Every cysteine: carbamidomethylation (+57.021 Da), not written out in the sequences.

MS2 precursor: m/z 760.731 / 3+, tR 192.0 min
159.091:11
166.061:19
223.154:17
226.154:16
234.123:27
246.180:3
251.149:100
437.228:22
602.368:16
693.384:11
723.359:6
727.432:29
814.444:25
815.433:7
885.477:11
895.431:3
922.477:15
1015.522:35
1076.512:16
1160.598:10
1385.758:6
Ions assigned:
159.091	Imm-W
223.154	a2
226.154	int PK
246.180	y2
251.149	b2
437.228	b3
602.368	y5
693.384	y12++
814.444	y7
885.477	y8
895.431	b7
922.477	y16++
1015.522	y17++
1160.598	y10
1385.758	y12
Call: LHWTIDEPKFQAPDLGWVK
Confidence in the match: very high, 99%
Modified residues: none
Theoretical neutral mass: 2279.1739 Da
Share of listed intensity explained: 74%
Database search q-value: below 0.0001
Species: Pseudomonas putida
Stretches of unproven order: L1-H2, T4-E7, P8-K9, F10-Q11, P13-D14, L15-W17, V18-K19

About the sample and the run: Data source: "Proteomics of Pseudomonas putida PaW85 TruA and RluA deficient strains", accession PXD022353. Derived from Pseudomonas putida KT2440. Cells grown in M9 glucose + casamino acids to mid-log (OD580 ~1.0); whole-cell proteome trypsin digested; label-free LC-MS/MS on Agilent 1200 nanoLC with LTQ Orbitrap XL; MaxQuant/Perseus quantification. Sample details: strain: PaW85 (KT2440 isogenic); material: whole cells; genotype: rluA deletion; medium: M9 glucose + casamino acids; time: mid-log phase. Peptides were produced with trypsin as the protease. Data acquired on LTQ Orbitrap XL.